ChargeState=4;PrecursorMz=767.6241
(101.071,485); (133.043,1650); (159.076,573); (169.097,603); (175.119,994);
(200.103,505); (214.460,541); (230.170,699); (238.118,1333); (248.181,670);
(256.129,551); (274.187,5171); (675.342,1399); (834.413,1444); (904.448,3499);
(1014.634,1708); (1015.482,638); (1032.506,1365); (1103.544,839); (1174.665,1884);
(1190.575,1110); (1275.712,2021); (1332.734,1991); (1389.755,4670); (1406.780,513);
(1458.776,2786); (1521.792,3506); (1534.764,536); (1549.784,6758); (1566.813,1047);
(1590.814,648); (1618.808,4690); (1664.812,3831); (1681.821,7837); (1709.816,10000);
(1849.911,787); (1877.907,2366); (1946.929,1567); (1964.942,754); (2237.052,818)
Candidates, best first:
#1 (tmt)-GLK(tmt)EQC(cam)TGGC(cam)C(cam)PASAQAGTGQTDVR: very high, 99%
Molecular formula: C117[13C]8H209N37[15N]2O44S3 | Bond coverage: 14 of 24 | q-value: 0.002 | Source protein: Tenascin-X (TNXB, P22105) | Position in protein: 116-140 | Measured neutral mass: 3066.467 Da | Order not shown by the fragments: G1-Q5, P12-A13, A17-T19, G20-D23
Peak annotations: b11 = 1709.816 | a11 = 1681.821 | b10 = 1549.784 | y2 = 274.187 | b9 = 1389.755 | a10 = 1521.792 | y9 = 904.448 | b13 = 1877.907 | b7 = 1275.712 | b8 = 1332.734 | b6 = 1174.665 | b5 = 1014.634 | imm. C(cam) = 133.043 | b14-H2O = 1946.929 | y6 = 675.342 | y10 = 1032.506 | int PAS-H2O = 238.118 | y12 = 1190.575 | y1 = 175.119 | y11 = 1103.544 | a13 = 1849.911 | b14 = 1964.942 | tag ion = 230.170 | y10-NH3 = 1015.482 | int PA = 169.097 | int TG = 159.076 | int PAS = 256.129 | int AQ = 200.103 | imm. Q = 101.071

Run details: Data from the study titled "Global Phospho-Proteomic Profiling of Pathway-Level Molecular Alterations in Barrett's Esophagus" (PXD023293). The sample is from Homo sapiens. Sample details: material: esophageal biopsy; multiplexed: Barrett's esophagus, paired adjacent normal and non-Barrett's control biopsies. Proteolysis: trypsin. Spectrometer: Q Exactive HF-X. The peak lists were processed by MaxQuant, which moves fragments of known charge to their 1+ m/z.